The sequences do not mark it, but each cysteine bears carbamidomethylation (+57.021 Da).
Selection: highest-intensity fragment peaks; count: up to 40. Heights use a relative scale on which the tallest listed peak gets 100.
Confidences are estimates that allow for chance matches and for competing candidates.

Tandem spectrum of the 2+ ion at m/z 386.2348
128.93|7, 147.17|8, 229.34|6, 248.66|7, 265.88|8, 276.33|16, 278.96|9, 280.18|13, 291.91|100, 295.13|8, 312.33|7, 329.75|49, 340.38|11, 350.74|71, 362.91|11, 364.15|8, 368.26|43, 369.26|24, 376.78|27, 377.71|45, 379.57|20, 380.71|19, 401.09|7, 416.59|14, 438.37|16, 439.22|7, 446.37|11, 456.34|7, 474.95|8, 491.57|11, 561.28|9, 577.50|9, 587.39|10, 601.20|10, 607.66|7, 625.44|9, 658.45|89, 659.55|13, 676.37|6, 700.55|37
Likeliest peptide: LGLVP[+15.9949]EK, probability 0.55
Observed mass: 770.455 Da
Fragment matches: {"y1": 147.17, "y2": 276.33, "y6++": 329.75, "prec-H2O++": 377.71, "y5": 601.20, "b6": 625.44, "y6": 658.45, "y6 isotope": 659.55}

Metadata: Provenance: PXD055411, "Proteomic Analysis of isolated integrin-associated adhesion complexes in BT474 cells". In terms of species, the sample is from Homo sapiens. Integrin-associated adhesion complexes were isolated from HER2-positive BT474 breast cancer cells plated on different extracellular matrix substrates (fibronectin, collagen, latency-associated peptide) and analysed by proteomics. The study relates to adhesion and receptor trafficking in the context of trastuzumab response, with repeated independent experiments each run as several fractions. Recorded for this sample: strain: BT474; material: isolated integrin-associated adhesion complexes. The mass spectrometer was LTQ FT. Fragment masses are of low resolution, good to about 0.5 m/z.